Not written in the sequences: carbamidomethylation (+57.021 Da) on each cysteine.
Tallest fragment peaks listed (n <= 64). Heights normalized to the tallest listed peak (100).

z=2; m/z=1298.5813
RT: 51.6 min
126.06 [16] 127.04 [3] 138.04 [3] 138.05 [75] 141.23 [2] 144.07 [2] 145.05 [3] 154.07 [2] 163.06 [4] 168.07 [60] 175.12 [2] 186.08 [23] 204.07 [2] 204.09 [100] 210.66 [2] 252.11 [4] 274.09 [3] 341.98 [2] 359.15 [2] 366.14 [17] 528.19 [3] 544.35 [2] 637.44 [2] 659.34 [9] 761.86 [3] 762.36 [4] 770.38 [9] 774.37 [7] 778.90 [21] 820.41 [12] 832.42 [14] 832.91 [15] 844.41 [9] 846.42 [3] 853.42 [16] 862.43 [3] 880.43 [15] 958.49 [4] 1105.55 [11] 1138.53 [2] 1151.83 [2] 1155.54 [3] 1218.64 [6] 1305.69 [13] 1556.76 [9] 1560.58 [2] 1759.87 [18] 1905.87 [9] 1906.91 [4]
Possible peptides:
1) NHSIFLADINQER, glycosylated (about 1038 Da of glycan, composition uncertain), taking the precursor as the M+1 isotope peak - 0.90
Labelled peaks: 175.12 = y1, 659.34 = y5, 774.37 = y6, 958.49 = y8, 1105.55 = y9, 1218.64 = y10, 252.11 = b2, 880.43 = b8-H2O, 138.05 = oxonium HexNAc fragment, 144.07 = oxonium HexNAc fragment, 168.07 = oxonium HexNAc-2H2O, 186.08 = oxonium HexNAc-H2O, 204.09 = oxonium HexNAc, 366.14 = oxonium HexHexNAc, 528.19 = oxonium Hex2HexNAc, 778.90 = Y0++, 1759.87 = Y1

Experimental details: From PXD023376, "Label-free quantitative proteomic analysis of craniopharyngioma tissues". Source species: Homo sapiens. Recorded for this sample: material: tumor tissue; clinical group: adamantinomatous craniopharyngioma. Digestion protease: trypsin. Instrument: Q Exactive Plus; fragmentation: HCD.